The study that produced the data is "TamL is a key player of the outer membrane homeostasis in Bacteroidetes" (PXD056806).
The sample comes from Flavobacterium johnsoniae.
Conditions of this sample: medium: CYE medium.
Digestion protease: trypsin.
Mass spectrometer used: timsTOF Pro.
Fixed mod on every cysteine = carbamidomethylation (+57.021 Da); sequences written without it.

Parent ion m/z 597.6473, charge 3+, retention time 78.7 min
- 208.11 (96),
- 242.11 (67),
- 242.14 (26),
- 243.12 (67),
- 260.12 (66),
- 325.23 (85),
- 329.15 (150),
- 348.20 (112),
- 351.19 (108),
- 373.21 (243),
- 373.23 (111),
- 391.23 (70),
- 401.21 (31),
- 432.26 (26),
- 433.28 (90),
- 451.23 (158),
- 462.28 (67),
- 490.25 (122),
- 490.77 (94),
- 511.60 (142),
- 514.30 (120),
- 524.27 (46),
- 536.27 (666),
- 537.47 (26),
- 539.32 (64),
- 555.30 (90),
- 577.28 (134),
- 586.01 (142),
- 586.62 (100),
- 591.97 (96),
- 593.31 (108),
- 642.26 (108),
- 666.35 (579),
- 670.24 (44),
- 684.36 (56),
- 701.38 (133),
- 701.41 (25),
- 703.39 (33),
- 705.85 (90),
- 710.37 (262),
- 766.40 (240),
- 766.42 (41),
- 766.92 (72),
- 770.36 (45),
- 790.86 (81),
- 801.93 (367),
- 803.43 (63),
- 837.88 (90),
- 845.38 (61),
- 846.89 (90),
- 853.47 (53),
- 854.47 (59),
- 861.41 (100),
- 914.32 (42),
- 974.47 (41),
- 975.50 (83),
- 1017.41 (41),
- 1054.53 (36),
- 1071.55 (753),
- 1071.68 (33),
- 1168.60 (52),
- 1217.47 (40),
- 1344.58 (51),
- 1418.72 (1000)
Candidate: STALSFLPICHIFER (0.99)
Precursor mass error: +0.9 ppm; Explained intensity: 56%; Bond coverage: 8 of 14; Measured neutral mass: 1789.920 Da; Residues the ladder does not order: S1-T2, F6-L7, P8-I9, H11-I12, F13-R15
Ion assignments:
* 242.11 = b3-H2O
* 260.12 = b3
* 351.19 = y5²⁺
* 373.21 = b4
* 451.23 = y3
* 524.27 = int ICHI
* 536.27 = y8²⁺
* 591.97 = prec-NH3³⁺
* 666.35 = y10²⁺
* 684.36 = y5-NH3
* 701.38 = y5
* 766.40 = y12²⁺
* 801.93 = y13²⁺
* 861.41 = y6
* 1071.55 = y8
* 1418.72 = y11